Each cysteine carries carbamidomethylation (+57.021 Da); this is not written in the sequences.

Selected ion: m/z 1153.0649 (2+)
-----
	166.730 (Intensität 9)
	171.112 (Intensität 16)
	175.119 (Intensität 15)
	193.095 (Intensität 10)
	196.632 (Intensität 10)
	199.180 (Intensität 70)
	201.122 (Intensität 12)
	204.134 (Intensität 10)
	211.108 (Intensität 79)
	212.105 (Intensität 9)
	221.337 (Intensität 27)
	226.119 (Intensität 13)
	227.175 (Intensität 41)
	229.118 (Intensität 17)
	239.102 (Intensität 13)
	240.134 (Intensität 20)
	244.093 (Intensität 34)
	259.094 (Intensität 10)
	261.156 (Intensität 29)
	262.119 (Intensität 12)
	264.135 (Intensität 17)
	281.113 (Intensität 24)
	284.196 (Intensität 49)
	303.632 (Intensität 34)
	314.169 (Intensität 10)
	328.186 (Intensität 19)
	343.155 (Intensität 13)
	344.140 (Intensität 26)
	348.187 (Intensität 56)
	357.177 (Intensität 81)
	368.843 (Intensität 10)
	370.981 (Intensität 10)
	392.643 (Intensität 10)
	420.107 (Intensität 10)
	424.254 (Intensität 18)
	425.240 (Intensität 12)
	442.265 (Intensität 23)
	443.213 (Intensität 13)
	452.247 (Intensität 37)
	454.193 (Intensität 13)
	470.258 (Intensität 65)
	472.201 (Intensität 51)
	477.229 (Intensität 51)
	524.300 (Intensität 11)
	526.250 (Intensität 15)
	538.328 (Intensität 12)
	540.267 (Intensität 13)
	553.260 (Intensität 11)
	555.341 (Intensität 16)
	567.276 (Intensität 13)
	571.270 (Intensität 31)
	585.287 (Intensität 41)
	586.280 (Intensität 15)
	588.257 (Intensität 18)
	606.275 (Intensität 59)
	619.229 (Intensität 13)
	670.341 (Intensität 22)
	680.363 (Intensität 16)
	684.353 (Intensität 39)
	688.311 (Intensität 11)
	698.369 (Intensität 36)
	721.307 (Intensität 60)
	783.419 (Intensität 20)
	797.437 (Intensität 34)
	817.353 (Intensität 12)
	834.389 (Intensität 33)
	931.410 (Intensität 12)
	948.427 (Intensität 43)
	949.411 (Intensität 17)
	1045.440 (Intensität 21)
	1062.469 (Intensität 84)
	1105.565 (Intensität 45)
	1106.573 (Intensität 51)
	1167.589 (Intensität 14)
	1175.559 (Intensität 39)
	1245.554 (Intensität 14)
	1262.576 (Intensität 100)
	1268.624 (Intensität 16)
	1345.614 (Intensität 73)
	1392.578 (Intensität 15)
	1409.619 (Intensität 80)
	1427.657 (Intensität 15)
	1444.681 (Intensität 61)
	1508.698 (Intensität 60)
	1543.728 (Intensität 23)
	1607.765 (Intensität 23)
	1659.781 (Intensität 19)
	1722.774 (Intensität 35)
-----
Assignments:
| m/z | ion |
|---|---|
| 261.156 | y2 |
| 348.187 | y3 |
| 477.229 | y4 |
| 606.275 | y5 |
| 721.307 | y6 |
| 834.389 | y7 |
| 948.427 | y8 |
| 1062.469 | y9 |
| 1175.559 | y10 |
| 1262.576 | y11 |
| 1409.619 | y12 |
| 1508.698 | y13 |
| 1607.765 | y14 |
| 1722.774 | y15 |
| 227.175 | b2 |
| 284.196 | b3 |
| 470.258 | b5 |
| 698.369 | b7 |
| 797.437 | b8 |
| 588.257 | y5-H2O |
| 817.353 | y7-NH3 |
| 931.410 | y8-NH3 |
| 1045.440 | y9-NH3 |
| 1245.554 | y11-NH3 |
| 1345.614 | y12-CH4SO |
| 1392.578 | y12-NH3 |
| 1444.681 | y13-CH4SO |
| 452.247 | b5-H2O |
| 680.363 | b7-H2O |
| 199.180 | a2 |
| 442.265 | a5 |
| 171.112 | int(LG) |
| 201.122 | int(SL) |
| 229.118 | int(DL) |
| 244.093 | int(GAD) |
| 259.094 | int(EE) |
| 314.169 | int(DVV) |
| 328.186 | int(LDV) |
| 357.177 | int(LGAD) |
| 443.213 | int(DLDV) |
| 472.201 | int(NLDE) |
Best hit: ILGADLDVVM[Oxidation]SLNNLDEESNK (secure)
Mods: oxidation on M10 | Monoisotopic mass: 2304.1155 Da | Error: -0.1 ppm | Share of listed intensity explained: 64% | Cleavages seen: 17 of 20 | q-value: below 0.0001 | Protein: NADPH--cytochrome P450 reductase (POR, P16435) | Protein positions: 337-357 | Measured neutral mass: 2304.115 Da

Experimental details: The study's record names Caenorhabditis elegans and Homo sapiens. Protease for the digest: trypsin. Instrument and fragmentation method: Q Exactive HF, HCD.